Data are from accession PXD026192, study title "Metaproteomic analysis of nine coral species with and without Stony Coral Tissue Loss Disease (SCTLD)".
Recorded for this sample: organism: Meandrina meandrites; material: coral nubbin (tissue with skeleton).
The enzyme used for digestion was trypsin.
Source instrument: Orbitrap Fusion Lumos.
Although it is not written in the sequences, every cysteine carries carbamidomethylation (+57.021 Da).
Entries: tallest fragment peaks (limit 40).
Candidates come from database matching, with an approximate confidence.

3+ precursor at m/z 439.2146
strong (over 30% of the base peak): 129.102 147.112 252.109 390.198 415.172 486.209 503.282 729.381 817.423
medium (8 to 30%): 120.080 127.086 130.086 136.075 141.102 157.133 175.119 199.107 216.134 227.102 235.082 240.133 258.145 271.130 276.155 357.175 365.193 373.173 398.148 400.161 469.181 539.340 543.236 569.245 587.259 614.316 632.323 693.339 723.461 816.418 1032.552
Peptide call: NHYATPEINEK [99%]
PTMs: none
Chemical formula: C57H86N16O20
Monoisotopic mass: 1314.6204 Da
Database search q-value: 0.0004
Observed mass: 1314.622 Da
Ion assignments: 129.102 -> y1-H2O, 130.086 -> y1-NH3, 136.075 -> imm. Y, 147.112 -> y1, 199.107 -> int TP, 227.102 -> int PE, 235.082 -> b2-NH3, 252.109 -> b2, 258.145 -> y2-H2O, 276.155 -> y2, 357.175 -> int EIN, 365.193 -> y6^2, 373.173 -> y3-NH3, 390.198 -> y3, 398.148 -> b3-NH3, 415.172 -> b3, 469.181 -> b4-NH3, 486.209 -> b4, 503.282 -> y4, 569.245 -> b5-H2O, 587.259 -> b5, 614.316 -> y5-H2O, 632.323 -> y5, 729.381 -> y6